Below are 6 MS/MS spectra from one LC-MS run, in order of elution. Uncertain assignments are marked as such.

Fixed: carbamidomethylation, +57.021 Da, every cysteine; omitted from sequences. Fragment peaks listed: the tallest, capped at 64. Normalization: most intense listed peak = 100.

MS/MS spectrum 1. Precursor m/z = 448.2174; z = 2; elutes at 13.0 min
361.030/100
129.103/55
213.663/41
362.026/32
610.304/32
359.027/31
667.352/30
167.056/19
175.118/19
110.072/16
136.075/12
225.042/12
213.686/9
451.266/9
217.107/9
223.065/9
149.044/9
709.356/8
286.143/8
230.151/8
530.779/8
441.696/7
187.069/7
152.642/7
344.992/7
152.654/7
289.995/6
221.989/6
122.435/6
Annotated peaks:
136.075 → immonium Y
175.118 → y1
187.069 → b2
286.143 → b3
610.304 → y5
709.356 → y6
Candidates, best first:
1. ADVYGNTR [90%]
Bond coverage: 3 of 7

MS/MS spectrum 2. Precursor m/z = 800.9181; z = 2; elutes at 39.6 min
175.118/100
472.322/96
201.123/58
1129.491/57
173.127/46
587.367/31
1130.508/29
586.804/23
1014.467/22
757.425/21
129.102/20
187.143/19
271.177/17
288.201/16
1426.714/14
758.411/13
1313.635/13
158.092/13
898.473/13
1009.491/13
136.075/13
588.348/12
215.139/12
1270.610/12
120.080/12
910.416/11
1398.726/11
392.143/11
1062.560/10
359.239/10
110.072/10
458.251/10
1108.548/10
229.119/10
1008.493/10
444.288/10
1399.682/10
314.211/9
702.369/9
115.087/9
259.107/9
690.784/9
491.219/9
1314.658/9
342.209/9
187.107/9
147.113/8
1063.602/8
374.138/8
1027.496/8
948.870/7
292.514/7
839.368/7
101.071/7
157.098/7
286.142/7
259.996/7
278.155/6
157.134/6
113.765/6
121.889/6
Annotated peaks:
101.071 → immonium Q
158.092 → y1-NH3
173.127 → a2
175.118 → y1
201.123 → b2
229.119 → int(LD)
271.177 → y2-NH3
288.201 → y2
314.211 → b3
342.209 → y3-NH3
359.239 → y3
458.251 → y8++
472.322 → y4
586.804 → y10++
702.369 → y6
898.473 → y8-NH3
1270.610 → y11-NH3
1313.635 → b12
1398.726 → a13
1426.714 → b13
Candidates, best first:
1. SLLDQEGRDDLALR [99%]
Bond coverage: 9 of 13

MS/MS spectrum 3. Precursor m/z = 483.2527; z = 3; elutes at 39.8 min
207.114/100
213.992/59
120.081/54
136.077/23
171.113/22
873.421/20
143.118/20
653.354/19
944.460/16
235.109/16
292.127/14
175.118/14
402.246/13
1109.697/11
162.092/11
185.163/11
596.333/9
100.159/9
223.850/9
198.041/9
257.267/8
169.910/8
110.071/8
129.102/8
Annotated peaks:
110.071 → immonium H
120.081 → immonium F
136.077 → immonium Y
143.118 → int(GI-CO)
171.113 → int(GI)
175.118 → y1
207.114 → a2
235.109 → b2
292.127 → b3
402.246 → y4
596.333 → y6
653.354 → y7
873.421 → y9
944.460 → y10
Candidates, best first:
1. SFGIVAGYGGHGIGR [99%]
Bond coverage: 8 of 14

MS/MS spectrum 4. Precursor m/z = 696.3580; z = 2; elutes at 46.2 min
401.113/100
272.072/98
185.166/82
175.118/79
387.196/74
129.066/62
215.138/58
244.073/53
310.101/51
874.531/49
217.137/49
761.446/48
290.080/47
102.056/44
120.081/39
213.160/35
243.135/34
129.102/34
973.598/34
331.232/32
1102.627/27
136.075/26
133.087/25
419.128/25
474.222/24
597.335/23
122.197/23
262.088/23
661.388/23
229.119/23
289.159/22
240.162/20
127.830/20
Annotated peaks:
102.056 → a1
129.102 → y1-H2O
262.088 → a2
272.072 → b2-H2O
290.080 → b2
331.232 → y3
401.113 → b3-H2O
419.128 → b3
761.446 → y7
874.531 → y8
973.598 → y9
1102.627 → y10
Candidates, best first:
1. ECEVLTTDILAK [90%]
Bond coverage: 5 of 11

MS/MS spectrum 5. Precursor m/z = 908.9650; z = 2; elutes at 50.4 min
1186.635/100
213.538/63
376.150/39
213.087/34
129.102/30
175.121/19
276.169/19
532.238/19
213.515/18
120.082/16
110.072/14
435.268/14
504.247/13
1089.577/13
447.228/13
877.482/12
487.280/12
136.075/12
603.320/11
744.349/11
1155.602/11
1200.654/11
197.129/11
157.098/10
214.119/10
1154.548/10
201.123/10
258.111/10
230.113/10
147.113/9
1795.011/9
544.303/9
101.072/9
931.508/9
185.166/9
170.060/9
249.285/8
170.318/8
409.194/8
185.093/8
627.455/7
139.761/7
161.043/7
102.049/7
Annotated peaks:
101.072 → immonium Q
120.082 → immonium F
129.102 → a2
136.075 → immonium Y
157.098 → b2
175.121 → y1
376.150 → int(PDY)
504.247 → a5
532.238 → b5
877.482 → y8
1089.577 → y10
1186.635 → y11
Candidates, best first:
1. GVPDYVPPDSAQFVAVR [90%]
Bond coverage: 6 of 16

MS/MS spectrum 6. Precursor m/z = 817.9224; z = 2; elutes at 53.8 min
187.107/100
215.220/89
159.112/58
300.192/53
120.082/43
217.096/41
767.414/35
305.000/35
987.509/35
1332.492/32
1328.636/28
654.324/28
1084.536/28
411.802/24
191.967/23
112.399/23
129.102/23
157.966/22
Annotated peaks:
120.082 → immonium F
129.102 → y1-H2O
159.112 → a2
187.107 → b2
300.192 → b3
987.509 → y10
Candidates, best first:
1. SVLFNSGAEAVENAVK [60%]

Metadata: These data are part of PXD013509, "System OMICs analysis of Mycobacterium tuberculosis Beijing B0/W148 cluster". Sample from Mycobacterium tuberculosis. Conditions of this sample: material: cells; medium: Middlebrook 7H9 with OADC; extract: whole-cell lysate, in-gel trypsin digest. Enzymatic digestion was performed using trypsin. MS/MS acquired on Q Exactive.